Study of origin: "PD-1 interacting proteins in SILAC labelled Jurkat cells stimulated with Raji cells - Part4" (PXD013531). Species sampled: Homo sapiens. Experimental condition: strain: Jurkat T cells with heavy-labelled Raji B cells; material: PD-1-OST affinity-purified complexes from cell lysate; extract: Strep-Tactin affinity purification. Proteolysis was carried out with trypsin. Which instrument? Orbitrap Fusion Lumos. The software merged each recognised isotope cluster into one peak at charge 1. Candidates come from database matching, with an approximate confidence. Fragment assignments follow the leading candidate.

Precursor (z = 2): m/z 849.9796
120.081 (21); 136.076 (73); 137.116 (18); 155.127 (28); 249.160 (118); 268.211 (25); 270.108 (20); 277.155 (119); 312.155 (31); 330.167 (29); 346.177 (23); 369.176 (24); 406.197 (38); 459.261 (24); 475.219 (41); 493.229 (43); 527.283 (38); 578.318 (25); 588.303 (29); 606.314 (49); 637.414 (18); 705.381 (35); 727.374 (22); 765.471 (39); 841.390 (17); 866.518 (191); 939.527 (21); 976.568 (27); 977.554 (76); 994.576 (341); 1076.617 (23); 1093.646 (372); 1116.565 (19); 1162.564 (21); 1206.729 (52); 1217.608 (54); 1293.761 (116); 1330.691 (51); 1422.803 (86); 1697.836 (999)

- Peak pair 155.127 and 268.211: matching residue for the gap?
  Subtraction gives 113.084, which matches the residue mass of leucine or isoleucine (L/I) (113.084).

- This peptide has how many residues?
  The peptide is 14 residues long.

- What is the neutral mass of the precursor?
  1697.945 Da, the result of (m/z minus 1.00728) times 2.

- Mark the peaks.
  y1 = 155.127, y2 = 268.211, y5 = 637.414, y6 = 765.471, y7 = 866.518, y8 = 994.576, y9 = 1093.646, y10 = 1206.729, y11 = 1293.761, y12 = 1422.803, b2 = 277.155, b3 = 406.197, b4 = 493.229, b5 = 606.314, b6 = 705.381, y1-H2O = 137.116, y8-H2O = 976.568, y8-NH3 = 977.554, y9-NH3 = 1076.617, b4-H2O = 475.219, b5-H2O = 588.303, a2 = 249.160, a5 = 578.318, int LES-H2O = 312.155, int LES = 330.167, Imm-Y = 136.076

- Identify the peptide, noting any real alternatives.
  - YLESLVQTQQQLIK(+8) - 99%